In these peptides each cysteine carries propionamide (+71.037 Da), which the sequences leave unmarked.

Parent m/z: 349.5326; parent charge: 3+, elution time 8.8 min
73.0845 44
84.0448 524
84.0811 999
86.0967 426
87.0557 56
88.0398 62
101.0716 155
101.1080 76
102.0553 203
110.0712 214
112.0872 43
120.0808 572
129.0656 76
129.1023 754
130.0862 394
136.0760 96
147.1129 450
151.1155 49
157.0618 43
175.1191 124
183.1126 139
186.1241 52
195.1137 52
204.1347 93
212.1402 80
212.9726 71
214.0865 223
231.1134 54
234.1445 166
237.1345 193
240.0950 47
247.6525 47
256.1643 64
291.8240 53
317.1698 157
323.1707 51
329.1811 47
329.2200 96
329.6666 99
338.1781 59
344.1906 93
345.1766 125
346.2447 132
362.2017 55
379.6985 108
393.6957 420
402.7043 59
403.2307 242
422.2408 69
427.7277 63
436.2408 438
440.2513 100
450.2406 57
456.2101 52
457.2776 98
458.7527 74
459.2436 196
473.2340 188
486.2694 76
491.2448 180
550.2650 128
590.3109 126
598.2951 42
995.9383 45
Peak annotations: 147.1129 is y1 +K; 234.1445 is y2 +S; 362.2017 is y3 +Q; 491.2448 is y4 +E; 590.3109 is y5 +V; 329.2200 is b3 +KTV; 457.2776 is b4 +Q; 129.1023 is y1-18; 130.0862 is y1-17; 344.1906 is y3-18; 345.1766 is y3-17; 473.2340 is y4-18; 212.1402 is b2-18; 440.2513 is b4-17; 101.1080 is a1; 329.1811 is internal TVQ; 84.0448 is imm(E-18); 84.0811 is imm(K-17); 101.0716 is imm(Q); 102.0553 is imm(E)
Best match: KTVQVEQSK
Est. probability: 0.99
Not ruled out: none close
Chemical formula: C44H79N13O16
Theoretical neutral mass: 1045.5768 Da
Explained intensity: 47%
Bond coverage: 6 of 8
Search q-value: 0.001
Residues the ladder does not order: K1-V3

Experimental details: The sample derives from Bos taurus. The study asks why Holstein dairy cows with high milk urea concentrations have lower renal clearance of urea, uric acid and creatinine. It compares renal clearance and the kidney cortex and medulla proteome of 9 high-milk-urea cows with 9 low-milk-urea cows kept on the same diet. Conditions of this sample: strain: German Holstein; material: kidney cortex and medulla; medium: total mixed ration, 15% crude protein. Proteolysis: trypsin. Tandem mass spectra were obtained on Q Exactive HF.